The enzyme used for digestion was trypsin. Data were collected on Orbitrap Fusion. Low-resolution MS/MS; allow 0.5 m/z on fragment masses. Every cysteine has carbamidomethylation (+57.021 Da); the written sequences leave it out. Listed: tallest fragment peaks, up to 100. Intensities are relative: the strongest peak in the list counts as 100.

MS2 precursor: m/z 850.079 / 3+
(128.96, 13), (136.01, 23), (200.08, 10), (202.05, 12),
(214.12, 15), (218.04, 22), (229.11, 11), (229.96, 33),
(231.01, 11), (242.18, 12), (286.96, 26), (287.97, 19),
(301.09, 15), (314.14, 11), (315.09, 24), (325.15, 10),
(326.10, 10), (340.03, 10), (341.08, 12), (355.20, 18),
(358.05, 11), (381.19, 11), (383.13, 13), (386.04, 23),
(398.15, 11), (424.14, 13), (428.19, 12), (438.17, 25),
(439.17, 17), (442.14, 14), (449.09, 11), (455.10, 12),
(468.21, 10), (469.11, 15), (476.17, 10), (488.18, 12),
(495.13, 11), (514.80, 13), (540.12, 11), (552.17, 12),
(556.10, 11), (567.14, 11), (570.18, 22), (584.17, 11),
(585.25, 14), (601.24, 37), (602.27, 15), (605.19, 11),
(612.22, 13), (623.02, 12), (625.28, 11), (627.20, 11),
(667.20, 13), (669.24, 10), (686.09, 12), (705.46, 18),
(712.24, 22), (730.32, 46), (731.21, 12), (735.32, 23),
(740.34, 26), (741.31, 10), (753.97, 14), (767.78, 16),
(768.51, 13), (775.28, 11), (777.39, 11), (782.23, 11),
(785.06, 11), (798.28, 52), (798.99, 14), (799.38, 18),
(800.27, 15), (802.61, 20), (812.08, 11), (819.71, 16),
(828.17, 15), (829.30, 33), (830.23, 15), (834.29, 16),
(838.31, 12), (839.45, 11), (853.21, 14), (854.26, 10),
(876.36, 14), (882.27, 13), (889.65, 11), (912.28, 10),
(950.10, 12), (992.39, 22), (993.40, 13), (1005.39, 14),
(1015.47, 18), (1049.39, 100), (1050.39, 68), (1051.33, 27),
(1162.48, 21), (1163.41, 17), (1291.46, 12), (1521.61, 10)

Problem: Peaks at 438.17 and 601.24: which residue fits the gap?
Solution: Gap 163.07: tyrosine (Y), residue mass 163.06.

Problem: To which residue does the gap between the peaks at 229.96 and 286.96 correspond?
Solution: Gap 57.00: glycine (G), residue mass 57.02.

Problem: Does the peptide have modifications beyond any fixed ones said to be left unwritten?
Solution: No, there is none to report.

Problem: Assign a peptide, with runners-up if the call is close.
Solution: {"NDGVTAQITQTEGAIGYVEYGYAK": 0.99}

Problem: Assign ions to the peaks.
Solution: 128.96 [y1-H2O], 136.01 [Imm-Y], 200.08 [y2-H2O], 202.05 [a2], 218.04 [y2], 229.96 [b2], 286.96 [b3], 301.09 [y5 2+], 358.05 [a4], 381.19 [y3], 386.04 [b4], 438.17 [y4], 469.11 [b5-H2O], 540.12 [b6-H2O], 584.17 [y5-NH3], 601.24 [y5], 602.27 [y5 iso1], 712.24 [y6-H2O], 730.32 [y6], 731.21 [y6 iso1], 782.23 [b8-NH3], 829.30 [y7], 830.23 [y7 iso1], 992.39 [y8], 993.40 [y8 iso1], 1049.39 [y9], 1050.39 [y9 iso1], 1162.48 [y10], 1163.41 [y10 iso1]